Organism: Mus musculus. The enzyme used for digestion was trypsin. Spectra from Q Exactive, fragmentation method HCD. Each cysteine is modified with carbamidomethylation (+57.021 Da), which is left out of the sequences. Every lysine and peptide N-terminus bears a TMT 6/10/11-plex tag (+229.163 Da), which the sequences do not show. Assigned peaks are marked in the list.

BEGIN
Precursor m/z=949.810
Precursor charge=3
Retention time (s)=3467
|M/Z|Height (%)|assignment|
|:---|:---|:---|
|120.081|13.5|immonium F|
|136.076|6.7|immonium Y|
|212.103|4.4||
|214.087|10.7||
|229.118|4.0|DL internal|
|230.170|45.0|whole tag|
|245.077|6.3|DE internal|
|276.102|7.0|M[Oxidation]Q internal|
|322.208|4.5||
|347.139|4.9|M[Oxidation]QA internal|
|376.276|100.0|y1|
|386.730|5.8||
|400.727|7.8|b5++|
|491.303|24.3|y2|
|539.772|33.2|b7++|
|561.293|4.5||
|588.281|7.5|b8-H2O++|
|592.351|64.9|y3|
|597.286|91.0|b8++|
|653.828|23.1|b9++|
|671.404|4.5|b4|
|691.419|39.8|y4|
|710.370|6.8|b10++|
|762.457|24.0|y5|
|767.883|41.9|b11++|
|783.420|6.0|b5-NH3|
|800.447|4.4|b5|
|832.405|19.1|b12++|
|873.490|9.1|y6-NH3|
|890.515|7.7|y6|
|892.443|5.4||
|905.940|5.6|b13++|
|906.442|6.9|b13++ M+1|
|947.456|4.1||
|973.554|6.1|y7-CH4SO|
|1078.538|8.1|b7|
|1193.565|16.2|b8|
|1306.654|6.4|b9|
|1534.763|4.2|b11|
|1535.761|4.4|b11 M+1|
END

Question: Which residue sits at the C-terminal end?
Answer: K, lysine.

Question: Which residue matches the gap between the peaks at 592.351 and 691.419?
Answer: The separation is 99.068, consistent with valine (V) at residue mass 99.068.

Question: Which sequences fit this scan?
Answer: VRGEEYDDLLDEFM[Oxidation]QAVTDK
Reliability: confident, 99%

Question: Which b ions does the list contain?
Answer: b4, b5, b7, b8, b9, b10, b11, b12 and b13.

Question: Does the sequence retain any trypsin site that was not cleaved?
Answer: The peptide has 1, after R2.

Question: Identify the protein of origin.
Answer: NADP-dependent malic enzyme, mitochondrial (Me3, Q8BMF3), residues 251 to 270.

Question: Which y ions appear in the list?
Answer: y1, y2, y3, y4, y5 and y6.